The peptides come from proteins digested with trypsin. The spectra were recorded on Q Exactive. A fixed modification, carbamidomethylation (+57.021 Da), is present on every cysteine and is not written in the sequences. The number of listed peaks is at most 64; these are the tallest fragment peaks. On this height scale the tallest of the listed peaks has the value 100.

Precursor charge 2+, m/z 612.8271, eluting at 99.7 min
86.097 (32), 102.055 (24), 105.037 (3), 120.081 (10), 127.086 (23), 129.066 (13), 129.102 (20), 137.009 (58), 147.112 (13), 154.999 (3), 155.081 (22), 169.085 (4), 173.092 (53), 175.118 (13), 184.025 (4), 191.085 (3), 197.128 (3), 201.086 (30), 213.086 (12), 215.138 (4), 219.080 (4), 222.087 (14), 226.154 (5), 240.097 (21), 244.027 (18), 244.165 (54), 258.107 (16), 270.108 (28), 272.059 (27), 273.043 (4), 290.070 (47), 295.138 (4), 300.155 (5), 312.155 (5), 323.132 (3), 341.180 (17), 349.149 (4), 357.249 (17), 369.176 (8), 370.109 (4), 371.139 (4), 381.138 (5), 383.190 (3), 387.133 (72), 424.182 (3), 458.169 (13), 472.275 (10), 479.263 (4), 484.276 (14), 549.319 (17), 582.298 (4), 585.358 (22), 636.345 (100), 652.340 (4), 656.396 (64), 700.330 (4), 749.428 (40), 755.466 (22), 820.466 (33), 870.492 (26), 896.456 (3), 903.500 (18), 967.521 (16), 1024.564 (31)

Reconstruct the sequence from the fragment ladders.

Neutral precursor mass: 1223.640 Da, from m/z 612.8271 at charge 2+.

y-ion series, C-terminus onward, starting at 19.018 (water plus a proton):
y1 147.112: +128.094 = K
y2 244.165: +97.053 = P
y3 357.249: +113.084 = L/I
y4 472.275: +115.026 = D
y5 585.358: +113.083 = L/I
y6 656.396: +71.038 = A
y7 755.466: +99.070 = V
y8 870.492: +115.026 = D
y10 1024.564: +154.072 = a gap consistent with G + P
What is left from the last y ion to MH+: 200.08 = a gap consistent with A + E

b series read N-terminus first; origin at a proton (1.007):
b2 201.086: +200.079 = a gap consistent with A + E
b3 258.107: +57.021 = G

Joining the ladders at b 258.107 and y 870.492: 97.06 = P

Result: {200.079}GPDVALDLPK, incomplete where a mass is shown. L is written for L/I.

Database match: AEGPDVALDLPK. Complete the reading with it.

200.079 = AE (calculated 200.080)
Calculated mass 1223.640 Da; observed 1223.640 Da.

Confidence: 99%
Fragment matches:
m/z 147.112: y1
m/z 244.165: y2
m/z 357.249: y3
m/z 472.275: y4
m/z 585.358: y5
m/z 656.396: y6
m/z 755.466: y7
m/z 870.492: y8
m/z 484.276: y9^2+
m/z 1024.564: y10
m/z 201.086: b2
m/z 258.107: b3
m/z 129.102: y1-18
m/z 226.154: y2-18
m/z 240.097: b3-18
m/z 173.092: a2
m/z 270.108: GPD internal
m/z 300.155: ALD internal
m/z 312.155: PDV internal
m/z 369.176: GPDV internal
m/z 383.190: PDVA internal
m/z 86.097: imm L/I
m/z 102.055: imm E